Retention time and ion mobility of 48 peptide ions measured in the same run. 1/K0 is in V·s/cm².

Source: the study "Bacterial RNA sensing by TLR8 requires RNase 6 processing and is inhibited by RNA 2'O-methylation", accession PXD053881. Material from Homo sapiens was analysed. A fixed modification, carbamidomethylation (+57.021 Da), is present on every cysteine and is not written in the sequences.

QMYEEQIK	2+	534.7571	18.4	0.878
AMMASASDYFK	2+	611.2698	50.6	0.954
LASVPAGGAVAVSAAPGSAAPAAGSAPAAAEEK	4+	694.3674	54.6	1.031
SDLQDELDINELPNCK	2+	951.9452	68.8	1.118
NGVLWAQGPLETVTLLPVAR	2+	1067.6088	90.5	1.227
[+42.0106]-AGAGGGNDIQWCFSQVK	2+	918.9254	74.9	1.167
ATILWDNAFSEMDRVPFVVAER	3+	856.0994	88.7	0.973
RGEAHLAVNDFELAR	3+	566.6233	45.2	0.841
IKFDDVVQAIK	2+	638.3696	63.0	0.956
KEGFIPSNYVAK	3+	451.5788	34.7	0.758
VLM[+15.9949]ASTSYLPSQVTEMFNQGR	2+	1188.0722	84.1	1.255
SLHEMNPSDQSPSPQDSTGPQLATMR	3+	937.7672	45.9	0.971
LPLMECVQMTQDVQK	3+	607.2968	66.6	0.844
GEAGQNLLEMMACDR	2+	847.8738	74.5	1.053
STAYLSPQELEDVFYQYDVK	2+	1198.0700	89.1	1.270
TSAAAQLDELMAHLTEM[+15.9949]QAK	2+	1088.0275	84.3	1.322
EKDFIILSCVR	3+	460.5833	57.4	0.779
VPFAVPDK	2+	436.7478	36.2	0.786
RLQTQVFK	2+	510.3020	13.9	0.874
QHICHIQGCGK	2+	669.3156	2.8	0.940
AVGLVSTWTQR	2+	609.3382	51.9	0.938
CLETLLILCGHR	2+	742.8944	68.7	1.059
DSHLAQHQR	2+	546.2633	5.4	0.839
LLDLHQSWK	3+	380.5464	43.1	0.749
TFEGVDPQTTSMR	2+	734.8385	38.7	0.985
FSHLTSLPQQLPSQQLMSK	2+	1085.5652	64.3	1.205
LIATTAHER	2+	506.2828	7.1	0.868
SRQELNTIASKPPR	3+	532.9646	12.5	0.839
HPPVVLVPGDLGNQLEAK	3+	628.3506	65.8	0.852
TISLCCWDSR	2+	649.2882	54.6	0.924
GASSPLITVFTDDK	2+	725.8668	72.0	1.004
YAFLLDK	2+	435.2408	53.4	0.770
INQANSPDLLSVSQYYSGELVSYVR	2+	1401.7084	88.9	1.375
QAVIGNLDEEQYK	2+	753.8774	42.2	1.009
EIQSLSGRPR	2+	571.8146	9.9	0.913
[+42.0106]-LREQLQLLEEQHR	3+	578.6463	55.5	0.815
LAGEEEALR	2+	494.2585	18.1	0.809
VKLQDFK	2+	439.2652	11.6	0.791
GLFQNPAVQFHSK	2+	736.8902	49.4	1.033
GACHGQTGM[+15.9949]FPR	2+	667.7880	8.2	0.954
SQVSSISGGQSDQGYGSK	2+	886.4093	17.4	1.071
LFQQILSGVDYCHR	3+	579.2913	67.9	0.871
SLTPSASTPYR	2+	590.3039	25.0	0.884
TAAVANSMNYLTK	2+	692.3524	42.6	0.965
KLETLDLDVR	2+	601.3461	43.8	0.941
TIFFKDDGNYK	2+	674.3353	35.5	0.993
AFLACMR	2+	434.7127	35.5	0.796
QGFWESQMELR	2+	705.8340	66.2	0.993